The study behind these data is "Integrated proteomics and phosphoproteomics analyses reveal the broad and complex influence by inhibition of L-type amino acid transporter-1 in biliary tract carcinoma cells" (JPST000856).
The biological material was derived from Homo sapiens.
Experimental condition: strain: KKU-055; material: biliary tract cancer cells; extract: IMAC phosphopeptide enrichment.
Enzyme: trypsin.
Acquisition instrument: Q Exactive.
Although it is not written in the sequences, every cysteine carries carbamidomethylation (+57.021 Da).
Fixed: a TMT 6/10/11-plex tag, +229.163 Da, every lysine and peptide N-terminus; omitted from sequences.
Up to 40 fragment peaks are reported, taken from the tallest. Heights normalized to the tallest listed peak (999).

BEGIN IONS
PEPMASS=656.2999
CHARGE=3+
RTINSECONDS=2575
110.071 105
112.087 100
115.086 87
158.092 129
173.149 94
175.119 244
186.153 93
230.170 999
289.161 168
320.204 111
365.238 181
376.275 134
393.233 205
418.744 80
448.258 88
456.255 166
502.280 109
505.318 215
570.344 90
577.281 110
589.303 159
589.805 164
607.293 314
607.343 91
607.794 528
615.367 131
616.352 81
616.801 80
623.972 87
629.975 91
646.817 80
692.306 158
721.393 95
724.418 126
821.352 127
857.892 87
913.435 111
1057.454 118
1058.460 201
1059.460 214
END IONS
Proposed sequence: YS[+79.9663]DDGNRETDEK (prob. 0.99)
Modified residues: phosphorylation on S2 | Formula: C72[13C]8H126N19[15N]2O34P | Precursor error: +2.8 ppm | Explained intensity: 40% | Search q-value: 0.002 | Species: Homo sapiens | Precursor neutral mass: 1965.878 Da | Order not fixed by the main ion series: S2-D3, G5-E8, T9-D10
Peak identities: {"imm(R-NH3)": 112.087, "intact tag": 230.170, "a1": 365.238, "y1": 376.275, "b1": 393.233, "y2": 505.318, "b3-H3PO4": 577.281, "y8^2": 589.303, "y8^2 M+1": 589.805, "y9^2": 646.817, "b4-H3PO4": 692.306, "y4": 721.393}